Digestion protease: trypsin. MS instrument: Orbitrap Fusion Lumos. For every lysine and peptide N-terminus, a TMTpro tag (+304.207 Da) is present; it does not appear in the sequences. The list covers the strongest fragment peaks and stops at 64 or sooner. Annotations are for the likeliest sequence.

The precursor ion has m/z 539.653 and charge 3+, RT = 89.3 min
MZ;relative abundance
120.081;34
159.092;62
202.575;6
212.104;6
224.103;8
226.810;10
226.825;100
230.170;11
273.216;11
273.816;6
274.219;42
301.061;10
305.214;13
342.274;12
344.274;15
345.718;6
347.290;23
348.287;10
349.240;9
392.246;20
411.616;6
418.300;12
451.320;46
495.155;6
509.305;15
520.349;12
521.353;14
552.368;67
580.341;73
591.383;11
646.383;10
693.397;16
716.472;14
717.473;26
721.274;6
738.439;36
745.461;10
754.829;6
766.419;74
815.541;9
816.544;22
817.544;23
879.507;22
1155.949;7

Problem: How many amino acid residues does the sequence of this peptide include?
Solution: 8 residues.

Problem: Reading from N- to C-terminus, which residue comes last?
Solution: Lysine, symbol K.

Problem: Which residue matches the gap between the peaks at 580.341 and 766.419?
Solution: The difference is 186.078, which corresponds to tryptophan (W), residue mass 186.079.

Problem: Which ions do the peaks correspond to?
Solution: 451.32: y1 +K, 552.37: y2 +T, 509.31: b2 +FG, 580.34: b3 +A, 766.42: b4 +W, 879.51: b5 +L, 120.08: imm. F, 159.09: imm. W, 305.21: tag ion

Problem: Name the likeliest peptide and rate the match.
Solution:
1. FGAWLWTK (confidence 0.99)

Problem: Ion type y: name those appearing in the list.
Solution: y1 and y2.

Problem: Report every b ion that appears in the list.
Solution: b2, b3, b4 and b5.

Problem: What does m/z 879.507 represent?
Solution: The m/z 879.507 peak is b5, meaning the first 5 residues (FGAWL), charge 1+.

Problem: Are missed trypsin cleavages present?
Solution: None.